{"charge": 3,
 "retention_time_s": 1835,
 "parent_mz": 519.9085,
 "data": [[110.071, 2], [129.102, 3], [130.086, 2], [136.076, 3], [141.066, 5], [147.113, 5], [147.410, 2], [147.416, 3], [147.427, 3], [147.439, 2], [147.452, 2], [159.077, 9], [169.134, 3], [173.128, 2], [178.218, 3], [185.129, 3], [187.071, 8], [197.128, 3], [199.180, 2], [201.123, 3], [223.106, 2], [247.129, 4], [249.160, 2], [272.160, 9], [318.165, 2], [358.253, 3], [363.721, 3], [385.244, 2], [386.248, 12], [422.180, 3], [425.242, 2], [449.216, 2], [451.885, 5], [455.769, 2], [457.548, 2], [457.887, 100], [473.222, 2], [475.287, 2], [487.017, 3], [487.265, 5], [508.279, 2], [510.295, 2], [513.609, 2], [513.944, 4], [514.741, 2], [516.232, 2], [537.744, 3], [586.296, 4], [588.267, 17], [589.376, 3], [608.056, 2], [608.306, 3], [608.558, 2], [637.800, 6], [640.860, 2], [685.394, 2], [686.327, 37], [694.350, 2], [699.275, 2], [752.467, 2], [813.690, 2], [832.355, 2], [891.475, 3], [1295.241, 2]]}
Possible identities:
1. GEPVTELSWHSC(+57.02)R 99%
Mods: carbamidomethylation on C12
Formula: C66H100N20O22S
Calculated mass: 1556.7042 Da
Precursor mass error: -0.3 ppm
Intensity explained: 55%
Backbone bonds with an ion: 7 of 12
Neutral mass: 1556.704 Da
Residues the ladder does not order: G1-E2, S8-H10, S11-R13
Fragment ions:
mz,ion
422.180,y3
832.355,y6
473.222,y7^2+
537.744,y8^2+
588.267,y9^2+
637.800,y10^2+
686.327,y11^2+
457.887,y11^3+
187.071,b2
159.077,a2
110.071,imm(H)

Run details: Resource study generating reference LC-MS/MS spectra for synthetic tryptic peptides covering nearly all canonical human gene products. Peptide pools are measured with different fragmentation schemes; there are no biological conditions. Sample details: run type: standard. Fragmentation | HCD. The peptides are synthetic standards.